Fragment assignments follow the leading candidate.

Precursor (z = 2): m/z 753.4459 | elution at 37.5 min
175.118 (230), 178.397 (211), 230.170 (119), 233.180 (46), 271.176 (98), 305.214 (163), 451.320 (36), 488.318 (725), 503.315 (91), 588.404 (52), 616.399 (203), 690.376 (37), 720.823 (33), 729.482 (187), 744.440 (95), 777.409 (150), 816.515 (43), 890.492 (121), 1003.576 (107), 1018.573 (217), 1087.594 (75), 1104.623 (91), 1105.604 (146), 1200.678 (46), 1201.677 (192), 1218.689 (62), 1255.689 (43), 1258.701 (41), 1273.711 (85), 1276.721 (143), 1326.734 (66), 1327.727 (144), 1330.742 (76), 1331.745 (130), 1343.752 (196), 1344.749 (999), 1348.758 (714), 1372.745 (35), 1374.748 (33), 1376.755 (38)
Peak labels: 175.118 [y1]; 488.318 [y4]; 690.376 [y6]; 777.409 [y7]; 890.492 [y8]; 1003.576 [y9]; 1104.623 [y10]; 503.315 [b2]; 616.399 [b3]; 729.482 [b4]; 816.515 [b5]; 1018.573 [b7]; 1105.604 [b8]; 1218.689 [b9]; 271.176 [y2-NH3]; 1087.594 [b8-H2O]; 1200.678 [b9-H2O]; 588.404 [a3]; 744.440 [p-H2O²⁺]; 305.214 [tag ion]
Match: (tmtpro)-PTLISSDSIIR
Confidence: 99%
PTMs: a TMTpro tag on the N-terminus
Formula: C60[13C]7H117N15[15N]2O21
Error: -0.9 ppm
Intensity explained: 47%
Source protein: Protein YGP1 (YGP1, P38616)
Position in protein: 224-234
Protein's organism: Saccharomyces cerevisiae
Order taken from the database: S6-D7

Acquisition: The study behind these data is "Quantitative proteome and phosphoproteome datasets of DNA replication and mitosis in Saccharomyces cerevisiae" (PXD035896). The sample analysed here came from Saccharomyces cerevisiae. Conditions of this sample: strain: W303; material: cells; genotype: wild type; medium: YEPD (yeast extract, peptone, glucose); method: TMT isobaric labelling. Digestion protease: trypsin. The technique used to fragment the peptides was HCD.